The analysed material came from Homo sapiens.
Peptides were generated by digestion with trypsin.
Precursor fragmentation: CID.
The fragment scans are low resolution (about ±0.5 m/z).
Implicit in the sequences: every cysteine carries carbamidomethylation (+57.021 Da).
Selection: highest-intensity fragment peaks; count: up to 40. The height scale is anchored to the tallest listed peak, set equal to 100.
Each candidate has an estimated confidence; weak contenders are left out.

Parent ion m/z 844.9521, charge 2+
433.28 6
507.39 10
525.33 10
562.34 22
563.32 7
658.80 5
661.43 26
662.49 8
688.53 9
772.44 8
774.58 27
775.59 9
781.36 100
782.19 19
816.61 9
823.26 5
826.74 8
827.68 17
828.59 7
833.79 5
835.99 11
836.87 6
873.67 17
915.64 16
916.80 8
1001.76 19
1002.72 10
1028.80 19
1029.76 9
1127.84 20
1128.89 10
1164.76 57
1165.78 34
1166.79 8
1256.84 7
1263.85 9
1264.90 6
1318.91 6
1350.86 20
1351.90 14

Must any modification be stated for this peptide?
No modification to report.

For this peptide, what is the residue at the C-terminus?
R, arginine.

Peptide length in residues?
A total of 15 residues.

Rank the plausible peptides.
GAPISVYQVIVEEER [90%]

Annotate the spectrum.
y3 at 433.28 | b6-H2O at 507.39 | b6 at 525.33 | y4 at 562.34 | y4 iso1 at 563.32 | y5 at 661.43 | y5 iso1 at 662.49 | b7 at 688.53 | y6 at 774.58 | y6 iso1 at 775.59 | y13^2+ at 781.36 | b8 at 816.61 | precursor-H2O^2+ at 835.99 | y7 at 873.67 | b9 at 915.64 | b9 iso1 at 916.80 | y8 at 1001.76 | y8 iso1 at 1002.72 | b10 at 1028.80 | b10 iso1 at 1029.76 | b11 at 1127.84 | b11 iso1 at 1128.89 | y9 at 1164.76 | y9 iso1 at 1165.78 | b12 at 1256.84 | y10 at 1263.85 | y10 iso1 at 1264.90 | y11 at 1350.86 | y11 iso1 at 1351.90

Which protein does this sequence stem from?
Receptor-type tyrosine-protein phosphatase U (PTPRU, Q92729), residues 619 to 633.

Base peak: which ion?
The peak at m/z 781.36 is the ion y13^2+, which here means the last 13 residues (PISVYQVIVEEER), charge 2+.

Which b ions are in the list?
b6, b7, b8, b9, b10, b11 and b12.